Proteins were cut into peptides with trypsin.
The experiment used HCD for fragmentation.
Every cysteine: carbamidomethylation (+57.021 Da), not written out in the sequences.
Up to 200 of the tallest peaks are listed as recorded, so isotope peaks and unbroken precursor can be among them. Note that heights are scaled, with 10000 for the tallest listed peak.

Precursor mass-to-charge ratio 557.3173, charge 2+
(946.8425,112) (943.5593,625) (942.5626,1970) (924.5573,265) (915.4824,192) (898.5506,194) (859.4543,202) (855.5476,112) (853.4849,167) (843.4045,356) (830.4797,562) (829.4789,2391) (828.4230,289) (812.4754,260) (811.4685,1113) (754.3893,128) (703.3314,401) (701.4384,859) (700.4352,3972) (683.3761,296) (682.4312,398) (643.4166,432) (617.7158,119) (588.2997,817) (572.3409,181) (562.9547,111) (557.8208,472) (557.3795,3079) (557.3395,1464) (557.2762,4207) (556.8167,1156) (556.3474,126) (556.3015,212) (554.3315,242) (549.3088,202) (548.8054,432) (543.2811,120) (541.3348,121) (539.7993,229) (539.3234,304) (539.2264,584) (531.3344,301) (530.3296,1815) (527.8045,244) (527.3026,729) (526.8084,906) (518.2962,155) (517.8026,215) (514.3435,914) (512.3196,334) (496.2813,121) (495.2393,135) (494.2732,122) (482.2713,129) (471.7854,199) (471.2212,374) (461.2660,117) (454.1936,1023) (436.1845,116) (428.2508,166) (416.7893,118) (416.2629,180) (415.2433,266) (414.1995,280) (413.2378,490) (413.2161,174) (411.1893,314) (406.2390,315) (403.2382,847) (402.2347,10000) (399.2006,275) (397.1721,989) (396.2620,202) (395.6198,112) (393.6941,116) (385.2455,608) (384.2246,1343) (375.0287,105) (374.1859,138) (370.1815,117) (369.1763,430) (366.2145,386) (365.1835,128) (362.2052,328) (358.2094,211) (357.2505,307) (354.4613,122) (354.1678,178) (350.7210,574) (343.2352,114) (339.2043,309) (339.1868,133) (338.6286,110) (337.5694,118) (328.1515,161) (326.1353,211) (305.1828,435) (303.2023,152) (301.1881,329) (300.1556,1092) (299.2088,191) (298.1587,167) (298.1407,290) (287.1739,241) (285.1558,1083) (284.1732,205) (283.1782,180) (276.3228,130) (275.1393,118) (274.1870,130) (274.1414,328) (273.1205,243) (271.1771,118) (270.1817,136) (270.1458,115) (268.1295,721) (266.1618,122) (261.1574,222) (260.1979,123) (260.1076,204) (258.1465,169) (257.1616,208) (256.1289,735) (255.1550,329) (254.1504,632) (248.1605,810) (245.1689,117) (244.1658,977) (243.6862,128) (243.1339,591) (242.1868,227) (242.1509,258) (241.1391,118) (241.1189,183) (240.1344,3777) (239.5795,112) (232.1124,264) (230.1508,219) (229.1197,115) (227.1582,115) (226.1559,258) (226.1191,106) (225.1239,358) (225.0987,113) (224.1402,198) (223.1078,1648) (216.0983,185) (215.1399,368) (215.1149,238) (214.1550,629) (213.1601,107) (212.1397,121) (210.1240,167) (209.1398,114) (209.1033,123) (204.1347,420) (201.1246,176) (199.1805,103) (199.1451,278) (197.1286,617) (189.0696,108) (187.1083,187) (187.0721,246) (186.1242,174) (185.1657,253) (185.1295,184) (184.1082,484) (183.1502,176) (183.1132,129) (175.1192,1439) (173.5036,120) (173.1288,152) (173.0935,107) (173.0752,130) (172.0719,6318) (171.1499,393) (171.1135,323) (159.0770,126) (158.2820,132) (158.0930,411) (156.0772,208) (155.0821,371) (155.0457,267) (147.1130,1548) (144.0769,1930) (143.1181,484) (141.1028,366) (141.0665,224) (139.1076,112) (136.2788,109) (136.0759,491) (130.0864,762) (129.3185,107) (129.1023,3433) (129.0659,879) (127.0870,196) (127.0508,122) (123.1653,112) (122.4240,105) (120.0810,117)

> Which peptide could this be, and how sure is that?
[+43.0058]-QLEGLKPGTK, firm, 99%

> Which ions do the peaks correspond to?
147.1130 y1, 248.1605 y2, 305.1828 y3, 402.2347 y4, 530.3296 y5, 643.4166 y6, 700.4352 y7, 350.7210 y7^2, 829.4789 y8, 415.2433 y8^2, 942.5626 y9, 471.7854 y9^2, 172.0719 b1, 285.1558 b2, 414.1995 b3, 471.2212 b4, 129.1023 y1-H2O, 130.0864 y1-NH3, 230.1508 y2-H2O, 287.1739 y3-H2O, 384.2246 y4-H2O, 512.3196 y5-H2O, 682.4312 y7-H2O, 811.4685 y8-H2O, 406.2390 y8-H2O^2, 924.5573 y9-H2O, 268.1295 b2-NH3, 397.1721 b3-NH3, 454.1936 b4-NH3, 144.0769 a1, 257.1616 a2, 548.8054 p-NH3^2, 127.0870 internal PG-CO, 141.0665 internal GT-H2O, 143.1181 internal GL-CO, 155.0821 internal PG, 159.0770 internal GT, 171.1135 internal GL, 187.0721 internal EG, 215.1399 internal LE-CO, 225.1239 internal LE-H2O, 226.1559 internal KP, 242.1868 internal LK, 243.1339 internal LE, 256.1289 internal PGT, 283.1782 internal KPG, 299.2088 internal GLK, 300.1556 internal LEG, 396.2620 internal GLKP, 413.2378 internal LEGL, 428.2508 internal EGLK, 173.0752 b1 13C, 403.2382 y4 13C, 531.3344 y5 13C, 549.3088 p-NH3^2 13C, 701.4384 y7 13C, 812.4754 y8-H2O 13C, 830.4797 y8 13C, 943.5593 y9 13C

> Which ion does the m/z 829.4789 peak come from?
The peak at m/z 829.4789 is y8: the last 8 residues (EGLKPGTK), charge 1+.

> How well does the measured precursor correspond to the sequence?
Theoretical m/z 557.3168; mass error +1.0 ppm.

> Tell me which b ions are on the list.
b1, b2, b3 and b4.

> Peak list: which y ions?
y1, y2, y3, y4, y5, y6, y7, y8 and y9.